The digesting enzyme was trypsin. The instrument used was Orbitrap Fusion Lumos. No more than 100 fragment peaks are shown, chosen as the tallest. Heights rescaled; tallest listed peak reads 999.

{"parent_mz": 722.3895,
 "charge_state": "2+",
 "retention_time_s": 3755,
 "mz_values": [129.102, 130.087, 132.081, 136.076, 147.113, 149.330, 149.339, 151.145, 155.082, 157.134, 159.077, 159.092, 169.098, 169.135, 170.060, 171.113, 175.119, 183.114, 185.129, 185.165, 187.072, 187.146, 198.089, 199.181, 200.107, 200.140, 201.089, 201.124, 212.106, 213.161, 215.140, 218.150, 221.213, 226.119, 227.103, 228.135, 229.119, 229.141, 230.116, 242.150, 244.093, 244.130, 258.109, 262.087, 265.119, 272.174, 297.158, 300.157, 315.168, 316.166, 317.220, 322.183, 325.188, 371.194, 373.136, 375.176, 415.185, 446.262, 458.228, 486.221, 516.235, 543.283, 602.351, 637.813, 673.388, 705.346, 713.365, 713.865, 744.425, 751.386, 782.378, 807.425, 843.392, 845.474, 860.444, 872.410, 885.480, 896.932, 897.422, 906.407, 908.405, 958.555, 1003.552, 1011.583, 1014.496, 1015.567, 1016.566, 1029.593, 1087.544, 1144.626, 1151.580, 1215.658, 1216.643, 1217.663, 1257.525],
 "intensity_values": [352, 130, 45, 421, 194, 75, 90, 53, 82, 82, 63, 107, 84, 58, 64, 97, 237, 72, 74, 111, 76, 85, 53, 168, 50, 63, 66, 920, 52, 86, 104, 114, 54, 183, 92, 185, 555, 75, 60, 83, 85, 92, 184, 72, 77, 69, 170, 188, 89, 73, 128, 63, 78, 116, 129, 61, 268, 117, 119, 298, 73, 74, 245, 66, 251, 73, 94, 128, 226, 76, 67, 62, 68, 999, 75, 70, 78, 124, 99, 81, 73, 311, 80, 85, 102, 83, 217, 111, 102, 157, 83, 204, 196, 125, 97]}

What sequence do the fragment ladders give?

In neutral form, the 2+ precursor at m/z 722.3895 has a mass of 1442.764 Da.

y ions read from the C-terminal end; the starting point is water plus a proton (19.018):
y1 147.113: +128.095 = K
y2 218.150: +71.037 = A
y3 317.220: +99.070 = V
y4 446.262: +129.042 = E
y ion 602.351: +156.089 = a gap, perhaps R, or G + V
y ion 673.388: +71.037 = A
y ion 744.425: +71.037 = A
y ion 845.474: +101.049 = T
y ion 958.555: +113.081 = L/I
y ion 1029.593: +71.038 = A
y ion 1144.626: +115.033 = D
y ion 1215.658: +71.032 = A
Difference between MH+ and the last y ion: 228.11 = a gap, perhaps D + L/I, or E + V

b ladder (N-terminus first), start = proton (1.007):
b2 229.119: +228.112 = a gap, perhaps D + L/I, or E + V, or M + P
b3 300.157: +71.038 = A
b4 415.185: +115.028 = D
b5 486.221: +71.036 = A

Reading, N- to C-terminus: {228.112}ADALTAA{156.089}EVAK (unresolved stretches are given as masses). L = Leu or Ile.

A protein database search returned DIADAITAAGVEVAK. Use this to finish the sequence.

228.112: DI, 228.111 by calculation
156.089: GV, 156.090 by calculation
The whole peptide comes to 1442.762 Da, against 1442.764 measured.

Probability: 99%
Labelled peaks:
| m/z | ion |
|---|---|
| 147.113 | y1 +K |
| 218.150 | y2 +A |
| 317.220 | y3 +V |
| 446.262 | y4 +E |
| 602.351 | y6 +GV |
| 673.388 | y7 +A |
| 744.425 | y8 +A |
| 845.474 | y9 +T |
| 958.555 | y10 +I |
| 1029.593 | y11 +A |
| 1144.626 | y12 +D |
| 1215.658 | y13 +A |
| 229.119 | b2 +DI |
| 300.157 | b3 +A |
| 415.185 | b4 +D |
| 486.221 | b5 +A |
| 129.102 | y1-H2O |
| 130.087 | y1-NH3 |
| 200.140 | y2-H2O |
| 1011.583 | y11-H2O |
| 201.124 | a2 |
| 458.228 | a5 |
| 157.134 | internal IA-CO |
| 159.077 | internal AD-CO |
| 171.113 | internal VA |
| 185.129 | internal IA |
| 187.072 | internal AD |
| 187.146 | internal IT-CO |
| 215.140 | internal IT |
| 226.119 | internal TAA-H2O |
| 228.135 | internal AGV |
| 244.130 | internal TAA |
| 258.109 | internal ADA |
| 371.194 | internal IADA |